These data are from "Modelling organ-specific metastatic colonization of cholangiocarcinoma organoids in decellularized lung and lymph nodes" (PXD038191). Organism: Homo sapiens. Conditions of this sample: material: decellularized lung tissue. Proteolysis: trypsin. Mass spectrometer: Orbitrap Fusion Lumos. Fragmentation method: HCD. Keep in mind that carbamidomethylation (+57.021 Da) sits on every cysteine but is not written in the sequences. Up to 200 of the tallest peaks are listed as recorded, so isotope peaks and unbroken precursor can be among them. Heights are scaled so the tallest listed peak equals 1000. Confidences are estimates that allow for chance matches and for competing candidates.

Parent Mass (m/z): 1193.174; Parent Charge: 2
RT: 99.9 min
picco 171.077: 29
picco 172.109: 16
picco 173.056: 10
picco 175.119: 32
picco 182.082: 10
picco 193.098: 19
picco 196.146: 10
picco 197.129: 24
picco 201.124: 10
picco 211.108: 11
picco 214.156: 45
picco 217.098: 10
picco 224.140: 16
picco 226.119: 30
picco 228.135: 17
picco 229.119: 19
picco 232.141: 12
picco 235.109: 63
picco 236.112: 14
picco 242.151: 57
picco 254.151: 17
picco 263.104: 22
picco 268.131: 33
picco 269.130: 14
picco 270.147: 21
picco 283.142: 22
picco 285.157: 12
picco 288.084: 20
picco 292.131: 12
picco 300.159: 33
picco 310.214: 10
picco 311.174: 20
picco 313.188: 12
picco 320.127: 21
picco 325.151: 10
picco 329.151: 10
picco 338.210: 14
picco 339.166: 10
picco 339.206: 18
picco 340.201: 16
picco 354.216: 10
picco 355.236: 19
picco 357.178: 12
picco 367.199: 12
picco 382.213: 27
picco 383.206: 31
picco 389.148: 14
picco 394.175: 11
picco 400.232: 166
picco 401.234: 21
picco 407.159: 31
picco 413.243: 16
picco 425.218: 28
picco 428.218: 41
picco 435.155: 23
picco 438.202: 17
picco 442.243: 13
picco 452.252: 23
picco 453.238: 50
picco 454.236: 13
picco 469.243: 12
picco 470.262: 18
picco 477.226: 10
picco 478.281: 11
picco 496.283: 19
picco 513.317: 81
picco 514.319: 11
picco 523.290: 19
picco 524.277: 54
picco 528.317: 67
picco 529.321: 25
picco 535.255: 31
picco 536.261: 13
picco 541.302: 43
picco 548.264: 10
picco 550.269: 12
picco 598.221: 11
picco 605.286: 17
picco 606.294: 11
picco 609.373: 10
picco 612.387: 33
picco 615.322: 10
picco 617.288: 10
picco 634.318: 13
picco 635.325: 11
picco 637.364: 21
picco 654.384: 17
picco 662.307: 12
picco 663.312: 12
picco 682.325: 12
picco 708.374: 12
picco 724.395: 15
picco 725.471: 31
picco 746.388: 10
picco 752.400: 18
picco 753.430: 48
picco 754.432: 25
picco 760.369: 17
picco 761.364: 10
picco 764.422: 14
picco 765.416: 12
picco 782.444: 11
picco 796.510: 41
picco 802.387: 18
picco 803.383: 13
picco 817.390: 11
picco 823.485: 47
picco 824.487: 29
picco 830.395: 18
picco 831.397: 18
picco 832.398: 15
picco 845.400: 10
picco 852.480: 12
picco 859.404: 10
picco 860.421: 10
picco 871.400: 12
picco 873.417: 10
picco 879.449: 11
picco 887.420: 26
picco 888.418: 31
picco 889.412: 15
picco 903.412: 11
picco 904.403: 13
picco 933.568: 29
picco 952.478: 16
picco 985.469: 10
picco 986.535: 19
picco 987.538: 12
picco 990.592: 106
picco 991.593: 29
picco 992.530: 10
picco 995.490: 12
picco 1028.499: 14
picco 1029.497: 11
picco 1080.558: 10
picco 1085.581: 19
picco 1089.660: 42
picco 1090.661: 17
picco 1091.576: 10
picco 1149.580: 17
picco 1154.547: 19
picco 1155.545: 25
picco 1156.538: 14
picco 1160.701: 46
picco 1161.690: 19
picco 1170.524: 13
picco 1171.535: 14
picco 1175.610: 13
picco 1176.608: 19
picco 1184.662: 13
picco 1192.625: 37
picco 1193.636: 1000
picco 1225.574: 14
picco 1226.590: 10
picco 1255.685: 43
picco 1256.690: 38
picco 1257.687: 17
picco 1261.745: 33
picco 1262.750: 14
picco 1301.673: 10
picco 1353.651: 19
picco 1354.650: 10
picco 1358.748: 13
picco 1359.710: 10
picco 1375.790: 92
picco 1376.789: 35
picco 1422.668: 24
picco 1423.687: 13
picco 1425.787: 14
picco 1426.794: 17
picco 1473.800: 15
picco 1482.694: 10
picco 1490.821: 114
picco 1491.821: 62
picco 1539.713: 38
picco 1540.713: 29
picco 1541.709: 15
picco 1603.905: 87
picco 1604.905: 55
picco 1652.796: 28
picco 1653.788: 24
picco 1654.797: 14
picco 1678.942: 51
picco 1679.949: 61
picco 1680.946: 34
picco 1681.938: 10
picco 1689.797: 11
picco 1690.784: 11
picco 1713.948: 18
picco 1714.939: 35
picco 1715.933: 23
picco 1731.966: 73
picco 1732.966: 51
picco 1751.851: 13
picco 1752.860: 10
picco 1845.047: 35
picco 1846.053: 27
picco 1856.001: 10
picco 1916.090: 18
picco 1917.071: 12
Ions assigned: 175.12 is y1; 232.14 is y2; 400.23 is y4; 513.32 is y5; 612.39 is y6; 725.47 is y7; 796.51 is y8; 933.57 is y9; 990.59 is y10; 1089.66 is y11; 1160.70 is y12; 1261.75 is y13; 1375.79 is y14; 1490.82 is y15; 1603.91 is y16; 1731.97 is y17; 1845.05 is y18; 1916.09 is y19; 242.15 is b2; 355.24 is b3; 470.26 is b4; 541.30 is b5; 654.38 is b6; 782.44 is b7; 383.21 is y4-NH3; 1473.80 is y15-NH3; 1713.95 is y17-H2O; 1714.94 is y17-NH3; 224.14 is b2-H2O; 338.21 is b3-NH3; 452.25 is b4-H2O; 453.24 is b4-NH3; 523.29 is b5-H2O; 524.28 is b5-NH3; 637.36 is b6-NH3; 765.42 is b7-NH3; 1856.00 is b18-NH3; 214.16 is a2; 1184.66 is prec-NH3(2+); 201.12 is internal IN[+0.9840]-CO; 226.12 is internal PAG; 228.14 is internal AVG; 229.12 is internal IN[+0.9840]; 300.16 is internal IN[+0.9840]A; 310.21 is internal VLP; 313.19 is internal ALQ; 339.21 is internal LPAG; 357.18 is internal QIN[+0.9840]; 413.24 is internal LIN[+0.9840]A; 428.22 is internal N[+0.9840]ALQ; 401.23 is y4 isotope; 514.32 is y5 isotope; 991.59 is y10 isotope; 1090.66 is y11 isotope; 1262.75 is y13 isotope; 1376.79 is y14 isotope; 1491.82 is y15 isotope; 1604.91 is y16 isotope; 1715.93 is y17-NH3 isotope; 1732.97 is y17 isotope; 1846.05 is y18 isotope
Candidate: QLIN[+0.9840]ALQIN[+0.9840]NTAVGHALVLPAGR
Confidence in the match: firm
PTMs: deamidation on N4 and deamidation on N9
Formula: C105H177N31O32
Intensity explained: 39%
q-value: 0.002
From protein: Collagen alpha-3(VI) chain (COL6A3, P12111)
Position in protein: 2550-2572
Order not shown by the fragments: Q1-L2, P20-A21